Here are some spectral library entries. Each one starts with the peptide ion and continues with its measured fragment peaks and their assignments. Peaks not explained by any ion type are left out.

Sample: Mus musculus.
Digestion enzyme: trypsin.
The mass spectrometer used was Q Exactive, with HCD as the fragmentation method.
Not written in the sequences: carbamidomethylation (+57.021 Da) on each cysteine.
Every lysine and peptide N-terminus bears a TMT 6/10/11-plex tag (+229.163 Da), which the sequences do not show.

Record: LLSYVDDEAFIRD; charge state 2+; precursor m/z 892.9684
102.055 <0.06> (immonium E)
112.087 <0.04> (immonium R-NH3)
120.081 <0.28> (immonium F)
136.076 <0.08> (immonium Y)
230.170 <1.00> (cleaved tag)
273.119 <0.06> (y2-NH3)
315.259 <0.21> (a1)
343.254 <0.34> (b1)
428.343 <0.05> (a2)
456.338 <0.16> (b2)
543.371 <0.09> (b3)
621.334 <0.09> (y5)
678.440 <0.02> (a4)
706.433 <0.07> (b4)
750.376 <0.18> (y6)
805.505 <0.07> (b5)
826.451 <0.14> (b12^2)
865.406 <0.10> (y7)
920.526 <0.05> (b6)
921.532 <0.06> (b6 13C)
1035.555 <0.10> (b7)
1235.631 <0.04> (b9)
1329.587 <0.04> (y11)
ID confidence: 0.99